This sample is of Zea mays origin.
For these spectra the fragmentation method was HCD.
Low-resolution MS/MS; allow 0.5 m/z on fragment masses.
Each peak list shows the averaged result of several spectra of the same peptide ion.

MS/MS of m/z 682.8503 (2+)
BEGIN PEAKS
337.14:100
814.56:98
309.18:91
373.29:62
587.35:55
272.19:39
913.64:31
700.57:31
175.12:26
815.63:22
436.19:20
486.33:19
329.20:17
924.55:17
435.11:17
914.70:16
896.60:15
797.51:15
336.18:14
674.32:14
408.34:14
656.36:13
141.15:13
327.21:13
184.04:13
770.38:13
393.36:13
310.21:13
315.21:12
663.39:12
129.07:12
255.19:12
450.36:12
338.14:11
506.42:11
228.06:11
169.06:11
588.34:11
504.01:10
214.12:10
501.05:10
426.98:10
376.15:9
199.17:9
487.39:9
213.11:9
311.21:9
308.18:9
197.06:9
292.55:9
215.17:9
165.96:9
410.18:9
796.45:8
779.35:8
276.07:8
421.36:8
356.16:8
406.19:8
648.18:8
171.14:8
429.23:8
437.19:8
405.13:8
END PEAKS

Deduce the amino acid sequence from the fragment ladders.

The 2+ precursor at m/z 682.8503 corresponds to a neutral mass of 1363.686 Da.

y series, reading in from the C-terminus, initial value water plus a proton (19.018):
y1 175.12: +156.10 = R
y2 272.19: +97.07 = P
y3 373.29: +101.10 = T
y4 486.33: +113.04 = L/I
y5 587.35: +101.02 = T
y6 700.57: +113.22 = L/I
y7 814.56: +113.99 = N
y8 913.64: +99.08 = V
Mass difference, last y ion to MH+: 451.05 = a gap of unknown composition

That gives [451.05 Da]VNLTLTPR; these steps do not settle the rest. Any L could be I.

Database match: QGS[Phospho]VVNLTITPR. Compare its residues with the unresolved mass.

451.05 Da is QGS[Phospho]V, whose residues add up to 451.147.
Total: 1363.686 Da calculated, 1363.686 Da from the precursor.

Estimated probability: 0.99
Assigned peaks:
175.12,y1
272.19,y2
373.29,y3
486.33,y4
587.35,y5
700.57,y6
814.56,y7
913.64,y8
797.51,y7-NH3
896.60,y8-NH3
169.06,b2-NH3
336.18,b3-NH3
435.11,b4-NH3
255.19,b3-H3PO4 or y2-NH3
588.34,y5 13C
815.63,y7 13C
914.70,y8 13C